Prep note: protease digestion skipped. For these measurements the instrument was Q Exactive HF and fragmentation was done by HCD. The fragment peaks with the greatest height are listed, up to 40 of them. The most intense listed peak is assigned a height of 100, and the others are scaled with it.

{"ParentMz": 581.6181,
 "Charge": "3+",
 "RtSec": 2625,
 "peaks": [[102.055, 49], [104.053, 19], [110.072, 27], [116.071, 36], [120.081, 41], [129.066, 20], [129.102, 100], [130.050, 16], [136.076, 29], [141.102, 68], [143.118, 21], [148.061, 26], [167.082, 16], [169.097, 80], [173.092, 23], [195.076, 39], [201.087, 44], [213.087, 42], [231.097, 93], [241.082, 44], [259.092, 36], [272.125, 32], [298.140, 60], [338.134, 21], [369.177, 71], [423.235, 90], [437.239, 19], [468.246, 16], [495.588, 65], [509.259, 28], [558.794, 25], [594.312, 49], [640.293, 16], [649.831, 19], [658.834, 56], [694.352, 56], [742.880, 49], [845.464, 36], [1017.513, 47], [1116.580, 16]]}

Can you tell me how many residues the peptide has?
Residue count: 15.

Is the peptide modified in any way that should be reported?
No modification to report.

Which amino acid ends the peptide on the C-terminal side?
Glutamate [E].

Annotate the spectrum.
- a2, 231.10
- y6^2, 423.24
- PA internal, 169.10
- PAEA internal, 369.18
- PA-CO internal, 141.10
- y13^3, 495.59
- EPA internal, 298.14
- y11^2, 658.83
- y12^2, 694.35
- y13^2, 742.88
- y10^2, 594.31
- a1, 102.06
- y8, 1017.51
- AE internal, 201.09
- b2-H2O, 241.08
- b2, 259.09
- y6, 845.46
- AEA internal, 272.13
- y8^2, 509.26
- y1, 148.06
- y9^2, 558.79
- AE-CO internal, 173.09
- b3-H2O, 338.13
- y11-H2O^2, 649.83
- y1-H2O, 130.05
- y9, 1116.58
- PAEAV internal, 468.25

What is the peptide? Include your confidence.
EEPAEAVGDWRKNIE [0.99]